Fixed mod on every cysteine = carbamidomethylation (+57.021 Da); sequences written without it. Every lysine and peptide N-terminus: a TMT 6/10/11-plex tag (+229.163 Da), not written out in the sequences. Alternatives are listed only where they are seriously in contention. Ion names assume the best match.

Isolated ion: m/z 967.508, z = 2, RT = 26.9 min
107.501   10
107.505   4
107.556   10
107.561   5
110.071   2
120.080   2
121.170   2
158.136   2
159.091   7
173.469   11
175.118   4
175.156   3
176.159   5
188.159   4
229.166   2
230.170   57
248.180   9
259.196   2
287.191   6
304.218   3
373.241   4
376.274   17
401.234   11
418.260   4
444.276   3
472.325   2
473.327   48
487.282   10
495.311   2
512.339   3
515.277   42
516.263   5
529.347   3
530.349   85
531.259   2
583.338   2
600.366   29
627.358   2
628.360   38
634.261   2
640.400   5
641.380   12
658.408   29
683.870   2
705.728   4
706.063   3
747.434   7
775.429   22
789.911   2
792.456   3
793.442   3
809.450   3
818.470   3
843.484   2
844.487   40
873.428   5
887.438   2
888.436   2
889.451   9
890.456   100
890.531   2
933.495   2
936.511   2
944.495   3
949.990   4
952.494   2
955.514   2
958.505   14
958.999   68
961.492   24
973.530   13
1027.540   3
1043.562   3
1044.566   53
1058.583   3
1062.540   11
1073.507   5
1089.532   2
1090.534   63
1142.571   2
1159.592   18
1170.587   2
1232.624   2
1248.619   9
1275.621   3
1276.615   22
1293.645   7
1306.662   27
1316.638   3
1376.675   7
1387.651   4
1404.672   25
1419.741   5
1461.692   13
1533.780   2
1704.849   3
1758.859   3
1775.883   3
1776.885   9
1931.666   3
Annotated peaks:
376.274  y1+ +K
473.327  y2+ +P
530.349  y3+ +G
658.408  y4+ +Q
844.487  y5+ +W
973.530  y6+ +E
1044.566  y7+ +A
1159.592  y8+ +D
1306.662  y9+ +F
1419.741  y10+ +I
1533.780  y11+ +N
287.191  b1+ +G
401.234  b2+ +N
515.277  b3+ +N
628.360  b4+ +I
775.429  b5+ +F
890.456  b6+ +D
961.492  b7+ +A
1090.534  b8+ +E
1276.615  b9+ +W
1404.672  b10+ +Q
1461.692  b11+ +G
512.339  y3-H2O+
640.400  y4-H2O+
641.380  y4-NH3+
955.514  y6-H2O+
1027.540  y7-NH3+
1142.571  y8-NH3+
873.428  b6-NH3+
1073.507  b8-NH3+
1387.651  b10-NH3+
259.196  a1+
373.241  a2+
487.282  a3+
600.366  a4+
747.434  a5+
933.495  a7+
1062.540  a8+
1248.619  a9+
1376.675  a10+
958.505  prec-H2O++
958.999  prec-NH3++
120.080  immonium F
159.091  immonium W
230.170  tag ion
Peptide candidates:
#1 GNNIFDAEWQGPK | 0.99
PTMs: only the fixed ones
Share of listed intensity explained: 83%
Backbone bonds with an ion: 12 of 12
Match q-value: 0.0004
Protein match: Xylosidase-like protein (CTHT_0011440, G0S0W1)
Position in protein: 163-175
Species: Chaetomium thermophilum
Order not shown by the fragments: none

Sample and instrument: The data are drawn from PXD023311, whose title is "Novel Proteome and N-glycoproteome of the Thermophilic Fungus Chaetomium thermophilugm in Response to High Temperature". Organism(s): Thermochaetoides thermophila. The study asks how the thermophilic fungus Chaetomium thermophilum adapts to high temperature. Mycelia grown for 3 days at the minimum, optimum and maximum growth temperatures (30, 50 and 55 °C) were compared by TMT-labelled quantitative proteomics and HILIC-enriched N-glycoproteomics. Experimental condition: strain: CGMCC 3.17990; material: mycelium; medium: CCM medium; time: 3 days growth; temperature: 30, 50 and 55 °C mixed in one TMT set; fraction: 2. Protease used: trypsin. Acquisition: HCD on Q Exactive Plus.